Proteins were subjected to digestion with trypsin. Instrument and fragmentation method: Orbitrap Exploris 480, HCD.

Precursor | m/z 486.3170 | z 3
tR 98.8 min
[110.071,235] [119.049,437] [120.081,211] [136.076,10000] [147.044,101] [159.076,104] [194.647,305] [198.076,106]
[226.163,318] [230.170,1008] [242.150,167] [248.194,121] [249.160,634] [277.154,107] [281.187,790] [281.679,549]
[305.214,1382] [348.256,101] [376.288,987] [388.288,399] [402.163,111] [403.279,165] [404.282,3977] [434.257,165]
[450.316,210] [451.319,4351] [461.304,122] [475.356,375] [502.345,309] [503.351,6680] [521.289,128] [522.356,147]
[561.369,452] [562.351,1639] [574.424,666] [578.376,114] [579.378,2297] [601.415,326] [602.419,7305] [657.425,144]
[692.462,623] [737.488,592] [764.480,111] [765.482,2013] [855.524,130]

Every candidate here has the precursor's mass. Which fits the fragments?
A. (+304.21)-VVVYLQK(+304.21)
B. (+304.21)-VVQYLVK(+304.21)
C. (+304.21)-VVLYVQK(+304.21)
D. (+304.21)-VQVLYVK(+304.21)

(+304.21)-VVVYLQK(+304.21), candidate A.

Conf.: secure, 99%
Fragment matches: 136.076 [immonium Y], 226.163 [y1 2+], 242.150 [internal LQ], 249.160 [internal YL-CO], 277.154 [internal YL], 281.679 [y2-NH3 2+], 305.214 [tag ion], 376.288 [a1], 404.282 [b1], 451.319 [y1], 475.356 [a2], 503.351 [b2], 561.369 [y2-H2O], 562.351 [y2-NH3], 574.424 [a3], 579.378 [y2], 602.419 [b3], 692.462 [y3], 737.488 [a4], 765.482 [b4], 855.524 [y4]